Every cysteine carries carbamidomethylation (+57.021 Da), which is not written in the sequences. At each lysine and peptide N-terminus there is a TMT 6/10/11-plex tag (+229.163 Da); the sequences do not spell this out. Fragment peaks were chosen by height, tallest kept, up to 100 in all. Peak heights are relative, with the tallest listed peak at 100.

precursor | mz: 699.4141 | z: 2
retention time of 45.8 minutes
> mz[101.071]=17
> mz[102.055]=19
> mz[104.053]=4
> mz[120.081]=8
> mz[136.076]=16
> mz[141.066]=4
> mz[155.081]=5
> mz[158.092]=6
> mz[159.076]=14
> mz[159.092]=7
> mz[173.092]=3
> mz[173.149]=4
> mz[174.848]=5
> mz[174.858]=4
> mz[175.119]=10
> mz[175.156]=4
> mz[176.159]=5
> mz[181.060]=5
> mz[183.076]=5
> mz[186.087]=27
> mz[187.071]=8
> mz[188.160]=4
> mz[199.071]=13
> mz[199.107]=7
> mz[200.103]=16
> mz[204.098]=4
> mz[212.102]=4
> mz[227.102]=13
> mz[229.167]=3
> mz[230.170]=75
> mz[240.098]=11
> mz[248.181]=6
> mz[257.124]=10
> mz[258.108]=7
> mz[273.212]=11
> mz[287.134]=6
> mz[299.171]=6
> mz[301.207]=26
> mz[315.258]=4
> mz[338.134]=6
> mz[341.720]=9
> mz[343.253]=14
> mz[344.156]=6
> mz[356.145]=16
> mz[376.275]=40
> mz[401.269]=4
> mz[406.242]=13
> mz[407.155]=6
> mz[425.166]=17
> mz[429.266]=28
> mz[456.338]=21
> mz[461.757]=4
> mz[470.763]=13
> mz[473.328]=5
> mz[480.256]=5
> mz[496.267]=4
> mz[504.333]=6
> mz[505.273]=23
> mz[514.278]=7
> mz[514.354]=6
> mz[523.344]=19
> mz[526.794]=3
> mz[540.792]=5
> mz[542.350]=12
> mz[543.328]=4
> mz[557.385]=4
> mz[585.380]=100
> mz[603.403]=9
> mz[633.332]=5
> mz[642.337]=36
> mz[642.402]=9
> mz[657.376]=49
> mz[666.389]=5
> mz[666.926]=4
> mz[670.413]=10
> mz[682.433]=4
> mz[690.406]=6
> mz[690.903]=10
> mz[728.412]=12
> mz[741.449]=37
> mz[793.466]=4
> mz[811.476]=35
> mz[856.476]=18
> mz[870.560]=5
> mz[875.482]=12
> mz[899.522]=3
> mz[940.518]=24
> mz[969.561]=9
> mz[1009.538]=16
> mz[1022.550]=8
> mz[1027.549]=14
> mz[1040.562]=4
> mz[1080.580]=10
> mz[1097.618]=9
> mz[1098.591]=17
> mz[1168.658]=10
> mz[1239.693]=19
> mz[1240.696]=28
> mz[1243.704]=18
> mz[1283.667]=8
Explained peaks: 376.275 -> y1 | 523.344 -> y2 | 670.413 -> y3 | 741.449 -> y4 | 856.476 -> y5 | 969.561 -> y6 | 1097.618 -> y7 | 301.207 -> b1 | 429.266 -> b2 | 542.350 -> b3 | 657.376 -> b4 | 728.412 -> b5 | 875.482 -> b6 | 1022.550 -> b7 | 273.212 -> a1 | 401.269 -> a2 | 514.354 -> a3 | 690.406 -> precursor-H2O++ | 690.903 -> precursor-NH3++ | 101.071 -> imm Q | 120.081 -> imm F | 230.170 -> tag ion
Call: AQIDAFFK
Estimated confidence: very high
Could also be: none in contention
Chemical formula: C61[13C]8H106N12[15N]2O16; Monoisotopic mass: 1396.8120 Da; Explained intensity: 34%; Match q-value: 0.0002; Measured neutral mass: 1396.814 Da
Probable co-eluting peptide: EAIVWATNNPGIVQK (3+, m/z 700.07): 504.333 -> y2 | 603.403 -> y3 | 642.402 -> b4 | 870.560 -> y6 | 899.522 -> b6

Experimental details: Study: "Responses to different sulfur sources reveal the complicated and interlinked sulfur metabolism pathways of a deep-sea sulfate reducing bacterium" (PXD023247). The analysed material came from Oceanidesulfovibrio marinus. Conditions of this sample: run type: fraction series; strain: CS1; material: cells. Digested with trypsin. These are HCD spectra acquired on Q Exactive Plus.